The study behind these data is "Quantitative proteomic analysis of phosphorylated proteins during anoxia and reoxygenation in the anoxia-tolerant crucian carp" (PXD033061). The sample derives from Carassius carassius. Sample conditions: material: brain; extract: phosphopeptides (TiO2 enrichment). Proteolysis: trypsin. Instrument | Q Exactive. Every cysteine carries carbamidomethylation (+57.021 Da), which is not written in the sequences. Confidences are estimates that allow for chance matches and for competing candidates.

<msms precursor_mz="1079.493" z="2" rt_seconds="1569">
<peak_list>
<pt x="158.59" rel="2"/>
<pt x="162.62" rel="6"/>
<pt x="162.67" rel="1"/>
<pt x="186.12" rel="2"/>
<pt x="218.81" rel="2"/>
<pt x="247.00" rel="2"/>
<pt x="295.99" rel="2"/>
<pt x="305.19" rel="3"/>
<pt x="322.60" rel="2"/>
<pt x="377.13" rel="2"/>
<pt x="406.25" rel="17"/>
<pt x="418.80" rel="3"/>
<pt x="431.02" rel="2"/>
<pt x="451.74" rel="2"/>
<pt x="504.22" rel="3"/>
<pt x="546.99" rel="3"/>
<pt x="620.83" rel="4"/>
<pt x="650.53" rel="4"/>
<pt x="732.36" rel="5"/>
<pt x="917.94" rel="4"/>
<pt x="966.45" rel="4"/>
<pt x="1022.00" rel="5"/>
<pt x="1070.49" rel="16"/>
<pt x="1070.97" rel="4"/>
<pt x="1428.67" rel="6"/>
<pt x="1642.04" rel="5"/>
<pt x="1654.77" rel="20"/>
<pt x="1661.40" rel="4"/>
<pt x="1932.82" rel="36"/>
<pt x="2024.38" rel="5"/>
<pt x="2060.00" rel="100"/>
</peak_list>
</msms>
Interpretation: KPPT(+79.97)PEPVQEQDAETQQR
Reliability: probable
Alternatives: -
Elemental formula: C87H141N26O36P
Theoretical neutral mass: 2156.9739 Da
Backbone bonds with an ion: 4 of 17
Order not shown by the fragments: K1-P2, P3-T4, P5-E6, P7-D12, A13-R18
Marked peaks:
- 732.36: y6
- 1428.67: y12
- 1654.77: y14
- 1932.82: y16
- 504.22: b4
- 917.94: y16-98^2
- 966.45: y17-98^2
- 305.19: b3-18
- 406.25: b4-98
- 1070.49: precursor-18^2
- 1070.97: precursor-17^2